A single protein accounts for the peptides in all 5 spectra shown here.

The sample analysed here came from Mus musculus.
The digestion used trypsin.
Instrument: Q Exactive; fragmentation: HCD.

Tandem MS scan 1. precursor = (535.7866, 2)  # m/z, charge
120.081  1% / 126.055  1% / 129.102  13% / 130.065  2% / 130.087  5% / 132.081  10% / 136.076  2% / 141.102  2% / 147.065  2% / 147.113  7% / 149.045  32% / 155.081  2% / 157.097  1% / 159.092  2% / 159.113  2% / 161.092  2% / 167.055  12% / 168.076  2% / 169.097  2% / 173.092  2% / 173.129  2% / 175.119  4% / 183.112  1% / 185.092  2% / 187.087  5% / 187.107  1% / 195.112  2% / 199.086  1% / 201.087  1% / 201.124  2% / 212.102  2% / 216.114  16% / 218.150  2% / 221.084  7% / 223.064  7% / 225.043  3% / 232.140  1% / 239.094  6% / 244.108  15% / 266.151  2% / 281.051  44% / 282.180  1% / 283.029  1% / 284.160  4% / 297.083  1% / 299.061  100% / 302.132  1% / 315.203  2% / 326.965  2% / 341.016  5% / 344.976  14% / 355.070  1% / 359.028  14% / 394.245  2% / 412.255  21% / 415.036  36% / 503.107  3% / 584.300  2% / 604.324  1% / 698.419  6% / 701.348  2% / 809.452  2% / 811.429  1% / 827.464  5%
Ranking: {"GWEGTKPPAK": "99%"}
Identified fragments:
129.102	y1-H2O
130.087	y1-NH3
147.113	y1
159.092	immonium W
201.124	y2-NH3
216.114	a2
218.150	y2
244.108	b2
315.203	y3
394.245	y4-H2O
412.255	y4
698.419	y7
809.452	y8-H2O
827.464	y8

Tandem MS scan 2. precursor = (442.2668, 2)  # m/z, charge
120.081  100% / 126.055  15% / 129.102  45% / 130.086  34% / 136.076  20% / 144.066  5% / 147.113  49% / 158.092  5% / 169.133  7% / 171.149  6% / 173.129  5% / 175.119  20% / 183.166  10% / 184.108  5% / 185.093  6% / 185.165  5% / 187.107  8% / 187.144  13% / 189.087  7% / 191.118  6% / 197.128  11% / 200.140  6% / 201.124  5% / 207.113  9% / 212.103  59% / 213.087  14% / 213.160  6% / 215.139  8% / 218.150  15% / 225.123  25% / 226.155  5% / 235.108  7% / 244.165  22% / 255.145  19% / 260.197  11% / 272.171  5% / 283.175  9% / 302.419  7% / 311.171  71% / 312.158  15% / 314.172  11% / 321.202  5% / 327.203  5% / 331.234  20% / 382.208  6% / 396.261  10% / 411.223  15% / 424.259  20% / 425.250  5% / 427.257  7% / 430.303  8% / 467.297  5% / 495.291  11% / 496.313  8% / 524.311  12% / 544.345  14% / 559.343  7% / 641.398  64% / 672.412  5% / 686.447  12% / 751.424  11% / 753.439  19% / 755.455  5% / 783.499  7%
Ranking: {"(ac)-TVPNVLAK": "99%"}
Identified fragments:
129.102	y1-H2O
130.086	y1-NH3
144.066	b1
147.113	y1
200.140	y2-H2O
201.124	y2-NH3
215.139	a2
218.150	y2
225.123	b2-H2O
311.171	internal-VPN
321.202	y6²⁺
327.203	internal-NVL
331.234	y3
430.303	y4
495.291	internal-PNVLA
544.345	y5
641.398	y6

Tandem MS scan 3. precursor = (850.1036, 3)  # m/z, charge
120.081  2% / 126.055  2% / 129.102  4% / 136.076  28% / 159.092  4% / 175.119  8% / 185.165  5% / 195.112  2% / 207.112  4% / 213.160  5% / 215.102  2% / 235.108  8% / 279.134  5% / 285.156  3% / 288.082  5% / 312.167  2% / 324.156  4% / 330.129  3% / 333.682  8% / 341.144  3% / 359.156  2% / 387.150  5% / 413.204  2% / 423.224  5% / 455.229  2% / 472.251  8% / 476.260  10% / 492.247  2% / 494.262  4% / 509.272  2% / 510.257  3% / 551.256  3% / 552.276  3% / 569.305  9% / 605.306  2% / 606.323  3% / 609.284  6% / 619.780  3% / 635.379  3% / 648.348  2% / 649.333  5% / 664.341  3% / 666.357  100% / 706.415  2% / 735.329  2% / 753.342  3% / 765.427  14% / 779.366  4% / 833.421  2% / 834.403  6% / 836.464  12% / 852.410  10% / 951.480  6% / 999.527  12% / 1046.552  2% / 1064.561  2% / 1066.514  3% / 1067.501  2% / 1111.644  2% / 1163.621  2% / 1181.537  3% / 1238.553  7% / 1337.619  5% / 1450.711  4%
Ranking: {"VLPPEVADGSVVDDGVYAVPPPAER": "99%"}
Identified fragments:
136.076	immonium Y
175.119	y1
185.165	a2
195.112	internal-PP
207.112	internal-YA-CO
213.160	b2
215.102	internal-VD
235.108	internal-YA
285.156	y5²⁺
288.082	internal-DDG
324.156	internal-PPE
330.129	internal-VDD
333.682	y6²⁺
359.156	internal-DGSV
387.150	internal-VDDG
423.224	internal-PPEV
455.229	y4-NH3
472.251	y4
492.247	internal-PPPAE
494.262	internal-PPEVA
552.276	y5-NH3
569.305	y5
609.284	internal-PPEVAD
635.379	b6
648.348	y6-H2O
649.333	y6-NH3
666.357	y6
706.415	b7
765.427	y7
836.464	y8
999.527	y9
1046.552	b11-H2O
1064.561	b11
1163.621	b12
1450.711	b15

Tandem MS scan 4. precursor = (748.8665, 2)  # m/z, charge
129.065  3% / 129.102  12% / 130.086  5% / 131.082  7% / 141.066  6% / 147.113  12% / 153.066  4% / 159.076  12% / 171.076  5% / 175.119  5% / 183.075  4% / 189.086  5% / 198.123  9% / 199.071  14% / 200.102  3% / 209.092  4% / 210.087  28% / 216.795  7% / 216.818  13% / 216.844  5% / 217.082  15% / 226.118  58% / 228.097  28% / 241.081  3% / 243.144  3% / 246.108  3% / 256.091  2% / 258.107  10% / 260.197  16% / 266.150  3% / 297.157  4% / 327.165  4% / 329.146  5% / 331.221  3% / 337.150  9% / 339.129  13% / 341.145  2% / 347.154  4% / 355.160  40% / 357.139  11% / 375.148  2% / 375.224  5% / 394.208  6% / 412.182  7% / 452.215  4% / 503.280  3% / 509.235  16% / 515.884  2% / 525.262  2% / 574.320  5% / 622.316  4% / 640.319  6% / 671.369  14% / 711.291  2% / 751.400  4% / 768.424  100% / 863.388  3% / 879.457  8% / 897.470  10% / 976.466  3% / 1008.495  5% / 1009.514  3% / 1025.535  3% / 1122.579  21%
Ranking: {"GTSEPQEPPAQDLK": "99%"}
Identified fragments:
129.102	y1-H2O
130.086	y1-NH3
131.082	a2
141.066	b2-H2O
147.113	y1
159.076	b2
171.076	internal-TS-H2O
189.086	internal-TS
198.123	internal-PQ-CO
199.071	internal-SE-H2O
200.102	internal-AQ
217.082	internal-SE
226.118	internal-PQ
228.097	b3-H2O
246.108	b3
258.107	internal-QE
260.197	y2
266.150	internal-PPA
297.157	internal-PAQ
337.150	internal-EPQ-H2O
347.154	a4
355.160	internal-EPQ
357.139	b4-H2O
375.148	b4
375.224	y3
394.208	internal-PPAQ
412.182	internal-PAQD
452.215	internal-PQEP
503.280	y4
509.235	internal-PPAQD
525.262	internal-PAQDL
574.320	y5
622.316	internal-PPAQDL
671.369	y6
711.291	b7-H2O
751.400	y7-NH3
768.424	y7
879.457	y8-H2O
897.470	y8
1008.495	y9-NH3
1025.535	y9
1122.579	y10

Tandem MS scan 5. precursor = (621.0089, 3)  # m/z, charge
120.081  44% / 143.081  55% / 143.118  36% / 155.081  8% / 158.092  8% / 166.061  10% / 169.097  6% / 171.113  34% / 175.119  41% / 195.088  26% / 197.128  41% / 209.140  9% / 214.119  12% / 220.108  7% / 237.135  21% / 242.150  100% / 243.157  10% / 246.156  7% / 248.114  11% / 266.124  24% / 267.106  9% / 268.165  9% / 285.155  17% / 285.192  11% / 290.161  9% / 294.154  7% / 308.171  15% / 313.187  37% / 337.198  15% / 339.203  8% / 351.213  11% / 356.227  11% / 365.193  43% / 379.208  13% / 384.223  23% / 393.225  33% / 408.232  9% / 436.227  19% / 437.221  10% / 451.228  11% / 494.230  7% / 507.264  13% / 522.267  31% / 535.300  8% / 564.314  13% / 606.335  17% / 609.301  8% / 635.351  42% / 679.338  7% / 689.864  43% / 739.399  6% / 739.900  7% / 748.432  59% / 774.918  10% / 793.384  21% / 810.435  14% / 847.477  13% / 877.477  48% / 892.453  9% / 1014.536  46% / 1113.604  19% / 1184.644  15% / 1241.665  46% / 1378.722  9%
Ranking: {"AAVAAVHGAVHELLEFAR": "99%"}
Identified fragments:
120.081	immonium F
143.081	b2
143.118	internal-AV-CO
158.092	y1-NH3
171.113	internal-AV
175.119	y1
195.088	internal-HG
209.140	internal-VH-CO
237.135	internal-VH
242.150	b3
246.156	y2
266.124	internal-HGA
285.192	a4
294.154	internal-VHG
308.171	internal-AVH
313.187	b4
356.227	a5
365.193	internal-AVHG
379.208	internal-AAVH
384.223	b5
393.225	y3
522.267	y4
635.351	y5
689.864	y12²⁺
739.399	y13²⁺
739.900	y13²⁺+i
748.432	y6
774.918	y14²⁺
810.435	y15²⁺
847.477	b10
877.477	y7
1014.536	y8
1113.604	y9
1184.644	y10
1241.665	y11
1378.722	y12

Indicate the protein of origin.
Breast cancer anti-estrogen resistance protein 1 (Bcar1, Q61140).

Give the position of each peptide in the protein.
TVPNVLAK (2-9), GWEGTKPPAK (206-215), VLPPEVADGSVVDDGVYAVPPPAER (398-422), GTSEPQEPPAQDLK (496-509), AAVAAVHGAVHELLEFAR (510-527).

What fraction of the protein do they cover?
75 of its 874 residues (9%).